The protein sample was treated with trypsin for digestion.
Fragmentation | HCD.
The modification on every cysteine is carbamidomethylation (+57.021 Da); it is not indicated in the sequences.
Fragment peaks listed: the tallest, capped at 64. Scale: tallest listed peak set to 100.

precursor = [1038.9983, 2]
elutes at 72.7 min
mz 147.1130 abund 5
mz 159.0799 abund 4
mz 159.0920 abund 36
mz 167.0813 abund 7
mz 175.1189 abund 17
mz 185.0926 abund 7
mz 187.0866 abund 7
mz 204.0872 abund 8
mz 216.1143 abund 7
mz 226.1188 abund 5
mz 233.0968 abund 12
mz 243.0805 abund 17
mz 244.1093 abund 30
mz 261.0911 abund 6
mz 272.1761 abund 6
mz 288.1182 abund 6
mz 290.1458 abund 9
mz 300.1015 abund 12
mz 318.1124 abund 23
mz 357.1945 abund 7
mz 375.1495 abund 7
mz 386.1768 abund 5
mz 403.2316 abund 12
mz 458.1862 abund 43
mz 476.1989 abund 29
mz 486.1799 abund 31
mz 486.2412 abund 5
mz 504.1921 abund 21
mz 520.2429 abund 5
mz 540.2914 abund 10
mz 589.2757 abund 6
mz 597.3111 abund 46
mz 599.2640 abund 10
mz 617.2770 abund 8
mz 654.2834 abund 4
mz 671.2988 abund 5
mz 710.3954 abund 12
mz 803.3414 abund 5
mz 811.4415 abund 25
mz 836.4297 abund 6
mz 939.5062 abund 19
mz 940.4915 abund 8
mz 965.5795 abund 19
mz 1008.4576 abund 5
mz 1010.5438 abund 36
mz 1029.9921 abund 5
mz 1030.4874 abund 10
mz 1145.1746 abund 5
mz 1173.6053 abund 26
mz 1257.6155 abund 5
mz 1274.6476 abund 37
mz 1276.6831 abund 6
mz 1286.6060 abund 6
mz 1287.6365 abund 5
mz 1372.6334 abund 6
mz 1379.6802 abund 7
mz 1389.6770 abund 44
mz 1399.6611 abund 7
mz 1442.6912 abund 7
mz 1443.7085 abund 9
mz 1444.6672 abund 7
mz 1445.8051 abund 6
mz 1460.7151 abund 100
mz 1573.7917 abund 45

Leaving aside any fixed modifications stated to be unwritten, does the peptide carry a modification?
The answer is no.

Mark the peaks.
175.1189 y1, 290.1458 y2, 403.2316 y3, 540.2914 y4, 597.3111 y5, 710.3954 y6, 811.4415 y7, 939.5062 y8, 1010.5438 y9, 1173.6053 y10, 1274.6476 y11, 1389.6770 y12, 1460.7151 y13, 1573.7917 y14, 261.0911 b2, 318.1124 b3, 504.1921 b4, 617.2770 b5, 803.3414 b7, 1257.6155 y11-NH3, 1442.6912 y13-H2O, 243.0805 b2-H2O, 300.1015 b3-H2O, 486.1799 b4-H2O, 599.2640 b5-H2O, 233.0968 a2, 476.1989 a4, 1029.9921 precursor-H2O 2+, 1030.4874 precursor-NH3 2+, 216.1143 GW-CO internal, 244.1093 GW internal, 288.1182 ADT internal, 357.1945 GWI internal, 375.1495 MGW internal, 159.0920 immonium W

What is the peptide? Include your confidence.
{"EMGWIADTYAQTIGHLDR": "99%"}